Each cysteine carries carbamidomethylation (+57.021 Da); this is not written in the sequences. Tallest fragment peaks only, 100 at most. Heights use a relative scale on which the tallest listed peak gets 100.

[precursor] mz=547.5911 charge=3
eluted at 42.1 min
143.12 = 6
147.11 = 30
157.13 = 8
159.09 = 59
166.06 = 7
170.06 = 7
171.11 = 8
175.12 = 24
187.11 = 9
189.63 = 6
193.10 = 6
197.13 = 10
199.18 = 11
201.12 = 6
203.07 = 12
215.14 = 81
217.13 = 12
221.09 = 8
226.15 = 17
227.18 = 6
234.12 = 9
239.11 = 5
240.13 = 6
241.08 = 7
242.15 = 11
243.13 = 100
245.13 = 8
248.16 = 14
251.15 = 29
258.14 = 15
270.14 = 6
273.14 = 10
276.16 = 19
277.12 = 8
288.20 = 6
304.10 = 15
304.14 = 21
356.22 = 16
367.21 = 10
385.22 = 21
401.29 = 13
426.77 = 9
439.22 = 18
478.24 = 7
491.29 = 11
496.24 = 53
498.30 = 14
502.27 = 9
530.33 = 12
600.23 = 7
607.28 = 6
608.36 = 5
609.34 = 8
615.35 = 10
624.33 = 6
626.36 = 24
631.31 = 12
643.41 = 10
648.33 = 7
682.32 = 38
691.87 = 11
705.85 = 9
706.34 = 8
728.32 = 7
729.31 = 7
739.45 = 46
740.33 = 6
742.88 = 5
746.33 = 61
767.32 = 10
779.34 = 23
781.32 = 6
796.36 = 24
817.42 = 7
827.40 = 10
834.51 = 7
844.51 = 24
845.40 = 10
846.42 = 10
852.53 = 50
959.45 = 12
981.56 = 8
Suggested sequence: KPFEEDVNWGYEK
Chance of being right: 99%
Other possibilities: none
Mods: none | Formula: C76H105N17O24 | Theoretical neutral mass: 1639.7518 Da | Cleavages seen: 10 of 12 | Source protein: Secretogranin-1 (CHGB, P23389) | Observed mass: 1639.751 Da | Order not fixed by the main ion series: K1-P2, F3-E4
Ion assignments:
147.11,y1
159.09,immonium W
226.15,b2
258.14,y2-H2O
276.16,y2
439.22,y3
496.24,y4
502.27,b4
631.31,b5
682.32,y5
728.32,b6-H2O
729.31,b6-NH3
746.33,b6
779.34,y6-NH3
796.36,y6
827.40,b7-H2O
845.40,b7
959.45,b8

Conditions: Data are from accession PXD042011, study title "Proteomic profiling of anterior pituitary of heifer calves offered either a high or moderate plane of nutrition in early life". Sample: Bos taurus. Sample conditions: material: anterior pituitary; time: 21 weeks of age. Digest: trypsin. The instrument in this experiment was Q Exactive HF; ions were fragmented by HCD.